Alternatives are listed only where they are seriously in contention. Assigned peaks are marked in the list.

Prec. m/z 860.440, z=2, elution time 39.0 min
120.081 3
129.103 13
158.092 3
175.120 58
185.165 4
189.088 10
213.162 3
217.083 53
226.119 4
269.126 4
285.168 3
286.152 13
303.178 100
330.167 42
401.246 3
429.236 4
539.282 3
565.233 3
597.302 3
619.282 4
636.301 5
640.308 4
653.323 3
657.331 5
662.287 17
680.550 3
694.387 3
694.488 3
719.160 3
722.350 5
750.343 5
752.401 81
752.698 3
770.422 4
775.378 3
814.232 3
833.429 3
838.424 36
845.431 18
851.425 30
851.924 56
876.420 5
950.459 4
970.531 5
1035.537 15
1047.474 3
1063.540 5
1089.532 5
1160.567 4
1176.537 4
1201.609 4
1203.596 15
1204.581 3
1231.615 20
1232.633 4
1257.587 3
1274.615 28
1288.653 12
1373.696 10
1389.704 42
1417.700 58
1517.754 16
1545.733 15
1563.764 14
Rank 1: no confident match
Neutral mass: 1718.865 Da

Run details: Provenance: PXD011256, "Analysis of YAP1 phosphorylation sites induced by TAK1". This one is from Homo sapiens. Sample conditions: strain: HEK293T; material: cells; genotype: Flag-YAP with HA-TAK1 overexpression; extract: anti-Flag immunoprecipitate (YAP). The protease here was trypsin. Instrument used: LTQ Orbitrap Elite. Fragmentation used: HCD.